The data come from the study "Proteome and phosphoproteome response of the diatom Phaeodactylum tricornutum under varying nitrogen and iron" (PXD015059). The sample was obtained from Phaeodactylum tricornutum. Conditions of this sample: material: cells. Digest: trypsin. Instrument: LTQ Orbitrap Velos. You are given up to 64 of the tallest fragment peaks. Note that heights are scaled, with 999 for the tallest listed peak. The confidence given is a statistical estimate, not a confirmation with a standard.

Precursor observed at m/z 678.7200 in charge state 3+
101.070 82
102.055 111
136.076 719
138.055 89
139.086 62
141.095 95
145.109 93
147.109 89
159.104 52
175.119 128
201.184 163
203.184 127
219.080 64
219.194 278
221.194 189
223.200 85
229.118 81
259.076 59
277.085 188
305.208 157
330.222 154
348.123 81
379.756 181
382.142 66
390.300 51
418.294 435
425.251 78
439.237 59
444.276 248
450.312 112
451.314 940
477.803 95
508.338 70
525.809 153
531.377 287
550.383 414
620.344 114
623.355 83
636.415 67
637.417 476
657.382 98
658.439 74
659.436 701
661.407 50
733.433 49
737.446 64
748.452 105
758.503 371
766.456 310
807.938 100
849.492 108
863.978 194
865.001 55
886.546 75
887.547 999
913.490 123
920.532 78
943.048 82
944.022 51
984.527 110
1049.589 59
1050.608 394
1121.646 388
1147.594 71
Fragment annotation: 887.547 = b5; 451.314 = y1; 136.076 = imm. Y; 659.436 = b3; 637.417 = y3; 418.294 = b1; 550.383 = y2; 1050.608 = b6; 1121.646 = b7; 758.503 = b4; 766.456 = y4; 531.377 = b2; 277.085 = internal-M[Oxidation]E; 305.208 = intact tag; 913.490 = y5; 102.055 = imm. E; 984.527 = y6; 849.492 = y5-CH4SO; 748.452 = y4-H2O; 657.382 = precursor-CH4SO+++; 101.070 = imm. Q; 348.123 = internal-AM[Oxidation]E; 229.118 = internal-VE; 920.532 = y6-CH4SO; 1147.594 = y7; 382.142 = internal-YAM[Oxidation]; 219.080 = internal-AM[Oxidation]; 390.300 = a1
Ranking: {"[iTRAQ8plex]-LLQVEYAM[Oxidation]ESVK[iTRAQ8plex]": 0.99}
Chemical formula: C77[13C]14H152N20[15N]2O27S
Theoretical neutral mass: 2033.1328 Da
Mass error: +2.6 ppm
Explained intensity: 68%
Bonds covered: 11 of 11
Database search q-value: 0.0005
Measured neutral mass: 2033.138 Da
Order not fixed by the main ion series: none